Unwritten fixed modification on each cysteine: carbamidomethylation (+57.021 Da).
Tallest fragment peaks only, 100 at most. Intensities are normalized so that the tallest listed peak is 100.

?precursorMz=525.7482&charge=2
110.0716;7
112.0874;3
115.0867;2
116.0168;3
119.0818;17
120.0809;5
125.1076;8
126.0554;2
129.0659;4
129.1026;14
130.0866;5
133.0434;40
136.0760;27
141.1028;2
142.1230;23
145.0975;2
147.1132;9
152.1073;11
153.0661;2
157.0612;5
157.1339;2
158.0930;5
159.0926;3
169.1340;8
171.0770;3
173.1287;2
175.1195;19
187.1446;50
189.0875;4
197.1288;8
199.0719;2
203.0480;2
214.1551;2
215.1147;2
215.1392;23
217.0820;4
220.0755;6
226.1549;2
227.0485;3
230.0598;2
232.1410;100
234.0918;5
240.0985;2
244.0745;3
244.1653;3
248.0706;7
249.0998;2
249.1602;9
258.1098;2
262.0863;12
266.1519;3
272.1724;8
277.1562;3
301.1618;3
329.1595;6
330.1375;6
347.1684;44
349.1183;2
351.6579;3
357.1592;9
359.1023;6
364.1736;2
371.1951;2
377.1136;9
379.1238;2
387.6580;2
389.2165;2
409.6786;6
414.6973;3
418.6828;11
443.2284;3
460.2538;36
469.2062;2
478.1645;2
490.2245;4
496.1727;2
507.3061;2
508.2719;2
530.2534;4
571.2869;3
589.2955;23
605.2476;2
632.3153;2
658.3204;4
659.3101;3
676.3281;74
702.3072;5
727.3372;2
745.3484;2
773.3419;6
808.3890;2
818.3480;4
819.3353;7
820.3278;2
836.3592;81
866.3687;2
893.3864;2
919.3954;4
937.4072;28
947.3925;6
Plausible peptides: {"LTCSELN(deam)GR": "99%"}
Chemical formula: C41H71N13O17S
Error: +0.7 ppm
Matched intensity: 70%
Bond coverage: 8 of 8
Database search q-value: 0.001
Neutral mass: 1049.482 Da
Interpreted peaks:
  112.0874 R-NH3 immonium
  133.0434 C(cam) immonium
  158.0930 y1-NH3
  175.1195 y1
  187.1446 a2
  189.0875 internal-SE-CO
  197.1288 b2-H2O
  199.0719 internal-SE-H2O
  215.1147 y2-NH3
  215.1392 b2
  217.0820 internal-SE
  220.0755 internal-CS-CO
  230.0598 internal-CS-H2O
  232.1410 y2
  234.0918 internal-TC-CO
  244.0745 internal-TC-H2O
  248.0706 internal-CS
  262.0863 internal-TC
  329.1595 y3-H2O
  347.1684 y3
  349.1183 internal-TCS
  357.1592 b3-H2O
  359.1023 internal-CSE-H2O
  377.1136 internal-CSE
  409.6786 y7-H2O 2+
  418.6828 y7 2+
  443.2284 y4-NH3
  460.2538 y4
  469.2062 y8 2+
  478.1645 internal-TCSE
  571.2869 y5-H2O
  589.2955 y5
  658.3204 y6-H2O
  676.3281 y6
  818.3480 y7-H2O
  819.3353 y7-NH3
  836.3592 y7
  919.3954 y8-H2O
  937.4072 y8

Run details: The sample was sourced from Bombyx mori. The sample: material: whole animal; time: pupa, day 3 post-pupation; stage: pupa. Proteolytic enzyme: trypsin. Fragmentation: HCD; instrument: Orbitrap Exploris 480.